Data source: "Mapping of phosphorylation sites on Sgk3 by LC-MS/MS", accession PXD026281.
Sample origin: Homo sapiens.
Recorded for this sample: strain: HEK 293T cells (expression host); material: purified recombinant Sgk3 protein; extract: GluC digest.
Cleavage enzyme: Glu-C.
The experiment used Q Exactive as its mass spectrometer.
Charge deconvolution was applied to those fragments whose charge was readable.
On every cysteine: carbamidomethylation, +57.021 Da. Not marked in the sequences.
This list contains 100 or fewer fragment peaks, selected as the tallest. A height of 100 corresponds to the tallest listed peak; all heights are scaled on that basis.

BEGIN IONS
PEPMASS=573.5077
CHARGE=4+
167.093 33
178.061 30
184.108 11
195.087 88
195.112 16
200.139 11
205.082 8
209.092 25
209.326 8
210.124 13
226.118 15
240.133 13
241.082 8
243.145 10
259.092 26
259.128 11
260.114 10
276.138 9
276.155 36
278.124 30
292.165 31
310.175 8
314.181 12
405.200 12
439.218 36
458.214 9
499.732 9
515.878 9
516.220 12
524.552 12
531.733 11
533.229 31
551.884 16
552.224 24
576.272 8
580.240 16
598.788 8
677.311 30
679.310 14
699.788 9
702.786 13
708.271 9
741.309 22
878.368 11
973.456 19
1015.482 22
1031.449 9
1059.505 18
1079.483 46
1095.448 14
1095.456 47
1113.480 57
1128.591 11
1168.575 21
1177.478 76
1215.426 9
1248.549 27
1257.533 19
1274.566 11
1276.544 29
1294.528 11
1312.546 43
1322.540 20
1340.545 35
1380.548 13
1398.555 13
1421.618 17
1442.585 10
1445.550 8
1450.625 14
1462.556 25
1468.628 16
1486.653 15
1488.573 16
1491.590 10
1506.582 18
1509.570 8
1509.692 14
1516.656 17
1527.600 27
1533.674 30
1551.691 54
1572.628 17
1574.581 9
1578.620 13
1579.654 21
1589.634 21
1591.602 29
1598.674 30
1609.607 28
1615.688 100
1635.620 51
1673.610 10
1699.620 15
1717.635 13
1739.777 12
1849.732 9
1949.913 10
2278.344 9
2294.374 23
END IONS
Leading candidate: NKAKAEASSGDHPTDTEM(ox)KEE (90%)
Modifications: oxidation on M18; Elemental formula: C91H147N27O40S; Share of listed intensity explained: 9%; Bonds covered: 11 of 20; Source protein: Peptidyl-prolyl cis-trans isomerase FKBP4 (FKBP4, Q02790); Taxon: Homo sapiens; Precursor neutral mass: 2290.002 Da; Stretches of unproven order: N1-K2, A5-A7, G10-D11, P13-D15, T16-E17, K19-E21
Matched peaks: y3 at 405.200, y9 at 1095.448, y12(2+) at 702.786, y13 at 1491.590, y14 at 1578.620, y17 at 1849.732, b2 at 243.145, b3 at 314.181, b11 at 1059.505, b12(2+) at 598.788, b15 at 1509.692, b17 at 1739.777, y2-H2O at 259.092, y9-CH4SO at 1031.449, b2-NH3 at 226.118